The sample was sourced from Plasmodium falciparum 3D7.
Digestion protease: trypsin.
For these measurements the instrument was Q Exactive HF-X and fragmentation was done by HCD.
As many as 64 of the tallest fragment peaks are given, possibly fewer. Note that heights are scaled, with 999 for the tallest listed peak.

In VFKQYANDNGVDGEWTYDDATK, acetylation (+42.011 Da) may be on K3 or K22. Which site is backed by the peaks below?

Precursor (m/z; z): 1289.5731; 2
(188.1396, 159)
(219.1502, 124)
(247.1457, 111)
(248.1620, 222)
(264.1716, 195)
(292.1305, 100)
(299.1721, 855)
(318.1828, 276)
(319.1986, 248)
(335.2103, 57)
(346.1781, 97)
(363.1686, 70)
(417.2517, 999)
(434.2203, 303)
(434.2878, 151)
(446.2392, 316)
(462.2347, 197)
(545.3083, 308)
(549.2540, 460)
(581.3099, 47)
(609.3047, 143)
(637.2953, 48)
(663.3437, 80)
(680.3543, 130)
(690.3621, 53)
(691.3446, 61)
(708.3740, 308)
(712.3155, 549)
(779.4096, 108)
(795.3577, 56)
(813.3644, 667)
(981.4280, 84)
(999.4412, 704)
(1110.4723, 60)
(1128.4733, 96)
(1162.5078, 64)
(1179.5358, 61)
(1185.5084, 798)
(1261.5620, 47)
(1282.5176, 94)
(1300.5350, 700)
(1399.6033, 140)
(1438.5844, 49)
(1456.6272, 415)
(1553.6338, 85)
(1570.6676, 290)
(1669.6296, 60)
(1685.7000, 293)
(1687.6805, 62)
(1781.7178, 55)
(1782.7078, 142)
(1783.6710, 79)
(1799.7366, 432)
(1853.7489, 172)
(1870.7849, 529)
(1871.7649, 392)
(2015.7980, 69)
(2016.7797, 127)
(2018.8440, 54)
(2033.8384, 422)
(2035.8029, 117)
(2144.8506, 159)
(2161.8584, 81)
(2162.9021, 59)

The modification is placed on K3, which gives VFK(+42.01)QYANDNGVDGEWTYDDATK. K3 fits b3 at 417.2517, y8 at 999.4412 and y10 at 1185.5084; the alternative, K22, fails to.

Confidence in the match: 90%
Peak identities:
248.1620 y2 +TK
319.1986 y3 +A
434.2203 y4 +D
549.2540 y5 +D
712.3155 y6 +Y
813.3644 y7 +T
999.4412 y8 +W
1185.5084 y10 +GE
1300.5350 y11 +D
1399.6033 y12 +V
1456.6272 y13 +G
1570.6676 y14 +N
1685.7000 y15 +D
1799.7366 y16 +N
1870.7849 y17 +A
2033.8384 y18 +Y
247.1457 b2 +VF
417.2517 b3 +K(+42.01)
545.3083 b4 +Q
708.3740 b5 +Y
779.4096 b6 +A
1179.5358 b10
795.3577 y7-H2O
981.4280 y8-H2O
1110.4723 y9-H2O
1282.5176 y11-H2O
1553.6338 y14-NH3
1781.7178 y16-H2O
1782.7078 y16-NH3
1853.7489 y17-NH3
2144.8506 y19-NH3
690.3621 b5-H2O
691.3446 b5-NH3
1162.5078 b10-NH3
219.1502 a2
292.1305 int. QY
299.1721 int. K(+42.01)Q
318.1828 int. FK(+42.01)
363.1686 int. QYA
446.2392 int. FK(+42.01)Q
462.2347 int. K(+42.01)QY
609.3047 int. FK(+42.01)QY